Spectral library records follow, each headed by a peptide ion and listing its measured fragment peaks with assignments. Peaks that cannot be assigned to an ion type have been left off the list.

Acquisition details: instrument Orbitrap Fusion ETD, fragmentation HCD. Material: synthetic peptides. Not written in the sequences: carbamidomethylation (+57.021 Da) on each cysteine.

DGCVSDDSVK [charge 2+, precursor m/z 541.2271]
129.102 4 y1-18
130.086 2 y1-17
133.043 37 C(cam) immonium
145.060 3 a2
147.113 9 y1
173.055 6 b2
218.058 4 GC internal
232.111 9 CV-28 internal
246.182 6 y2
260.106 4 CV internal
305.092 7 a3
315.075 10 b3-18
333.086 55 b3
333.210 8 y3
405.126 3 SDDS internal
432.154 2 b4
446.198 3 y8-18^2
448.241 8 y4
455.201 15 y8^2
563.271 12 y5
632.291 4 y6-18
650.298 100 y6
731.360 2 y7-18
749.365 63 y7
909.389 7 y8
Reliability: 99%